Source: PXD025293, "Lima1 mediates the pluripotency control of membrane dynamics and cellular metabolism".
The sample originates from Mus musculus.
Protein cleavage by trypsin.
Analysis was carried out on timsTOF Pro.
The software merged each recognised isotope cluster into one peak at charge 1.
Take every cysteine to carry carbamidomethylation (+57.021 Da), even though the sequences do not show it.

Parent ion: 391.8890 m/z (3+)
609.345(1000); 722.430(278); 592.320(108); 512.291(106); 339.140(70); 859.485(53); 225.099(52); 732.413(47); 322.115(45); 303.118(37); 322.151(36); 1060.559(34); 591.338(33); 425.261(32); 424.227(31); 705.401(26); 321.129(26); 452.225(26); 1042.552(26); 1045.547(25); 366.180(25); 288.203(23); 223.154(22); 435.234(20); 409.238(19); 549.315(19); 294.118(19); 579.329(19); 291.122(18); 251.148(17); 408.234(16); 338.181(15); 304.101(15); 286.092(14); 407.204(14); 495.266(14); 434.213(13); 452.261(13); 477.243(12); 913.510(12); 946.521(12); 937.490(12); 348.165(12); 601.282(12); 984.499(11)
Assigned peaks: y5 = 609.345; y6 = 722.430; y5-NH3 = 592.320; y4 = 512.291; internal NSH = 339.140; y7 = 859.485; internal SH = 225.099; internal PSH = 322.151; y9 = 1060.559; y5-H2O = 591.338; y3 = 425.261; a4 = 424.227; y6-NH3 = 705.401; internal NSH-H2O = 321.129; b4 = 452.225; y9-H2O = 1042.552; y2 = 288.203; internal HL-CO = 223.154; internal SHLP = 435.234; internal HL = 251.148; y3-NH3 = 408.234; internal SHL = 338.181; y4-NH3 = 495.266; b4-H2O = 434.213; y8 = 946.521
Sequence: INSHLPSHIR (confidence 99%)
Calculated mass: 1172.6414 Da
Measured neutral mass: 1172.645 Da